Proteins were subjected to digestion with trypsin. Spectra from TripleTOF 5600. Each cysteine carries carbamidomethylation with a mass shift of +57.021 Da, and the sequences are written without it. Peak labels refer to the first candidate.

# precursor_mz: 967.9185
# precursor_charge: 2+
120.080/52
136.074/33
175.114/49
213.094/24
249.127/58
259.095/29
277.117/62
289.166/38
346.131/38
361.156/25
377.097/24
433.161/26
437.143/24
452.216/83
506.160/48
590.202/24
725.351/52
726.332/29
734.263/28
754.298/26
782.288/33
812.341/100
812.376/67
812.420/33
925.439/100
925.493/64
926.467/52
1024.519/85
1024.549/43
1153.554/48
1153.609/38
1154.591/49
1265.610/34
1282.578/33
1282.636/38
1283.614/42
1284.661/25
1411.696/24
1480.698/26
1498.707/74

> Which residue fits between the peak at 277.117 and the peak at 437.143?
Difference 160.026, in line with cysteine (C) with carbamidomethylation (residue mass 160.031).

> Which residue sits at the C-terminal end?
R = arginine.

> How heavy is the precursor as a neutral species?
1933.822 Da, from (m/z − 1.00728) × 2.

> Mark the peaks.
120.080,immonium F
136.074,immonium Y
249.127,a2
277.117,b2
289.166,y2
437.143,b3
506.160,b4-H2O
725.351,y5
812.376,y6
925.439,y7
1024.519,y8
1153.554,y9
1480.698,y12-H2O
1498.707,y12

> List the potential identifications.
FECSEEEVLSCLYNR
Estimated probability: 99%
Runners-up: nothing close

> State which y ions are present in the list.
y2, y5, y6, y7, y8, y9 and y12.